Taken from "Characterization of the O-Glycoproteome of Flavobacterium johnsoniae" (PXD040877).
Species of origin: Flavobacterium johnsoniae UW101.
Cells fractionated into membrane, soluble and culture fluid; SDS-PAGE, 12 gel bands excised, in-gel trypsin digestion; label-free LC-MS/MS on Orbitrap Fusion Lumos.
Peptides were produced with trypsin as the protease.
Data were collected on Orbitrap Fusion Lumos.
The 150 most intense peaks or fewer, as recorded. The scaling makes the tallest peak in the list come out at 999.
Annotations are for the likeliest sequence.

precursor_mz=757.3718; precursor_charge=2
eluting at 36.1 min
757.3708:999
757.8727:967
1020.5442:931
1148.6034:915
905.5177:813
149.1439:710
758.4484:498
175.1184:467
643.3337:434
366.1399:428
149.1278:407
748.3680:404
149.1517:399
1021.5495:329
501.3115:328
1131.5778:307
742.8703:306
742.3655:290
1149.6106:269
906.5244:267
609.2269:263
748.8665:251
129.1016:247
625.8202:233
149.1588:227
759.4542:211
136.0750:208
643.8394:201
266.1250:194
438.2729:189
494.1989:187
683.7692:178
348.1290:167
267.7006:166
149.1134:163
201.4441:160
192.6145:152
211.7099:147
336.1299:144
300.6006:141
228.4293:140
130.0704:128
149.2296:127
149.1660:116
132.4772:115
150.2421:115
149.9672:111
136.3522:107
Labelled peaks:
175.1184,y1
501.3115,y5
905.5177,y9
1020.5442,y10
1148.6034,y11
643.3337,y12++
366.1399,b3
494.1989,b4
609.2269,b5
1131.5778,y11-NH3
348.1290,b3-H2O
748.3680,p-H2O++
757.3708,p++
266.1250,int(HQ)
643.8394,y12++ isotope
748.8665,p-H2O++ isotope
757.8727,p++ isotope
906.5244,y9 isotope
1021.5495,y10 isotope
1149.6106,y11 isotope
Suggested sequence: (+26)-SDHQDFSGIGAVVR
Confidence: very low, 35%
Measured neutral mass: 1512.729 Da